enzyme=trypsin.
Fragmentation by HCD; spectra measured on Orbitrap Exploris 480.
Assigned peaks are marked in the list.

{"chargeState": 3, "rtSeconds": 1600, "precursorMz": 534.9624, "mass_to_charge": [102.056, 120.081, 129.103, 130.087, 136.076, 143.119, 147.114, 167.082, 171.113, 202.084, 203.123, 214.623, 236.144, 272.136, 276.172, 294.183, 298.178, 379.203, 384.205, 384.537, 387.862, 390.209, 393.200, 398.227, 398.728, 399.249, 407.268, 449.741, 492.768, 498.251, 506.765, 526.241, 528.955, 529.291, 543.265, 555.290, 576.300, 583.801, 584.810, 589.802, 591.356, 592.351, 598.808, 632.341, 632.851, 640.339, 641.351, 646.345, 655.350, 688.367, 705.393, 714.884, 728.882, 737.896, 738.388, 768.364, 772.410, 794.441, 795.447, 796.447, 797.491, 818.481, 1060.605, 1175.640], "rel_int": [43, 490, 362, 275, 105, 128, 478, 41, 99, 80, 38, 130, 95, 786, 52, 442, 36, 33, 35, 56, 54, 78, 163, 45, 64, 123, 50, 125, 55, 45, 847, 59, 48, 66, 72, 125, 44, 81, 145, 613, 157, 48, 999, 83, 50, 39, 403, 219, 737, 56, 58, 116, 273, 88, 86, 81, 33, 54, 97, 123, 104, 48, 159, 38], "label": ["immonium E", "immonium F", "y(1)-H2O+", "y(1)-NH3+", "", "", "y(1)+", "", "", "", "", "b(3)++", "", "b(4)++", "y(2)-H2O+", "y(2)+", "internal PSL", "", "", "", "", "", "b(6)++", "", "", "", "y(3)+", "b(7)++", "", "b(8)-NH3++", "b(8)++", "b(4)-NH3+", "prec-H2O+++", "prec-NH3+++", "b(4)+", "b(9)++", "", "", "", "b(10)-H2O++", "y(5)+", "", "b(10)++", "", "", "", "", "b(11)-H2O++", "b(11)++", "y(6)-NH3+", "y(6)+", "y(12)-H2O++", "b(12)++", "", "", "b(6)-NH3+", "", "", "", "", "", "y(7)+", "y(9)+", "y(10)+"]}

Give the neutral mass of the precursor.
The value is 1601.865 Da, the product of (m/z − 1.00728) and 3.

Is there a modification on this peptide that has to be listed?
None to report.

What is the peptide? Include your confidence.
  RRDDIELNPSLFK	firm

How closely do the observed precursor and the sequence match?
Calculation gives m/z 534.9581, hence an error of +8.0 ppm.

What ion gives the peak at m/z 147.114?
At m/z 147.114 the ion is y(1)+, which denotes the last residue (K), charge 1+.